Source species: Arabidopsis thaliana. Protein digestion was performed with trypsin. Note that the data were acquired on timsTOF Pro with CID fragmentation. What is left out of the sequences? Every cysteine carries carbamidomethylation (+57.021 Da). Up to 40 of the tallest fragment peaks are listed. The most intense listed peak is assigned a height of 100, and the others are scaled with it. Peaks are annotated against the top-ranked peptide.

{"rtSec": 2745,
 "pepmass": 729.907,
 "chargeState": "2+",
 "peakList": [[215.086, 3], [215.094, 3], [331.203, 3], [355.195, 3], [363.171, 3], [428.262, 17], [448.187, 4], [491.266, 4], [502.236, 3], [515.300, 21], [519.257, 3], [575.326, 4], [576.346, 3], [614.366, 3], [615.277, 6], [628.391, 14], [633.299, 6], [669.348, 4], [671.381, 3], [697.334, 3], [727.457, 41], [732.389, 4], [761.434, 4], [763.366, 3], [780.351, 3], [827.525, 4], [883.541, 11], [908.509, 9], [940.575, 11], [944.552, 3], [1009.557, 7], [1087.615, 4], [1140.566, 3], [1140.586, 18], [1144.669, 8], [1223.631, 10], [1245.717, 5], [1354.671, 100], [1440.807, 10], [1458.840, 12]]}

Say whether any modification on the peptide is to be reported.
Nope.

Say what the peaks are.
331.203 is y3, 363.171 is internal TGFG, 428.262 is y4, 491.266 is a5, 502.236 is b5-NH3, 515.300 is y5, 519.257 is b5, 615.277 is b7-H2O, 628.391 is y6, 633.299 is b7, 671.381 is y14-H2O^2, 727.457 is y7, 883.541 is y9, 940.575 is y10, 1087.615 is y11, 1144.669 is y12, 1245.717 is y13

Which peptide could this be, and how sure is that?
1. VNTGFGGVVLSPVGR (0.99)

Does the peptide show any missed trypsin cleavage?
No missed cleavages.

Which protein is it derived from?
18S rRNA aminocarboxypropyltransferase (At5g10070, F4KFG2), residues 75 to 89; number of other genes with the same peptide: 1.